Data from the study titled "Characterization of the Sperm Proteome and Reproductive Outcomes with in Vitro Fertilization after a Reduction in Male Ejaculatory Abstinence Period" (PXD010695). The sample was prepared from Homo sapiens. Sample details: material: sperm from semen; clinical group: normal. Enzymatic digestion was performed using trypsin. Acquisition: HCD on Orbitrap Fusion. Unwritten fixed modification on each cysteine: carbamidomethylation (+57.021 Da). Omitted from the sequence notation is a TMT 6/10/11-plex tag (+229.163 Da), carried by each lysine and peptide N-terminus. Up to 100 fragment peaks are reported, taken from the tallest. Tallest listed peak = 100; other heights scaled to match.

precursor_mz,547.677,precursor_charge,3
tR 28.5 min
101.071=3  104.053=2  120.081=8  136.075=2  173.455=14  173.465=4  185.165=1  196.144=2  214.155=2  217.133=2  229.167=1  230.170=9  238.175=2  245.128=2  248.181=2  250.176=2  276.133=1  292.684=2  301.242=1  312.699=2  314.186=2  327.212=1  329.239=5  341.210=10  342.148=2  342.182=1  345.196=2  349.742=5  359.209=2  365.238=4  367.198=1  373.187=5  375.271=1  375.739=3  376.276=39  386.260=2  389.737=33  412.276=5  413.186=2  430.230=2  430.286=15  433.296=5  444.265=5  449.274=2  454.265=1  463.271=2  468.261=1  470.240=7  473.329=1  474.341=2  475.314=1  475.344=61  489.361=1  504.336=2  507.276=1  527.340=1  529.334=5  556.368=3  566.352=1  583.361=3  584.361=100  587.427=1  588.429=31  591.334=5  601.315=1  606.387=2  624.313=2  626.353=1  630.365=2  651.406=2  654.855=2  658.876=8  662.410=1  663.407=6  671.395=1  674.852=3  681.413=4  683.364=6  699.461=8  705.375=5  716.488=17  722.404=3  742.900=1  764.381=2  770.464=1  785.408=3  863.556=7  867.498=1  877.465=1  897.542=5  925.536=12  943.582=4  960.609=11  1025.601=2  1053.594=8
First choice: VTPGPPFQIVK
Match confidence: 99%
PTMs: only the fixed ones; Molecular formula: C73[13C]8H131N15[15N]2O18; Calculated monoisotopic mass: 1640.0067 Da; Matched intensity: 67%; Backbone bonds with an ion: 10 of 10; From protein: Spermatogenesis-associated protein 31H1 (SPATA31H1, Q68DN1); Protein's organism: Homo sapiens; Measured neutral mass: 1640.009 Da
Annotated peaks: 101.071 -> imm. Q | 120.081 -> imm. F | 217.133 -> internal PF-CO | 230.170 -> intact tag | 238.175 -> y2(2+) | 245.128 -> internal PF | 276.133 -> internal FQ | 301.242 -> a1 | 329.239 -> b1 | 342.182 -> internal PPF | 373.187 -> internal PFQ | 376.276 -> y1 | 412.276 -> b2-H2O | 430.286 -> b2 | 470.240 -> internal PPFQ | 475.344 -> y2 | 527.340 -> b3 | 529.334 -> y7(2+) | 556.368 -> a4 | 566.352 -> b4-H2O | 584.361 -> b4 | 588.429 -> y3 | 624.313 -> internal PGPPFQ | 663.407 -> b5-H2O | 681.413 -> b5 | 699.461 -> y4-NH3 | 716.488 -> y4 | 863.556 -> y5 | 897.542 -> a7 | 925.536 -> b7 | 943.582 -> y6-NH3 | 960.609 -> y6 | 1025.601 -> a8 | 1053.594 -> b8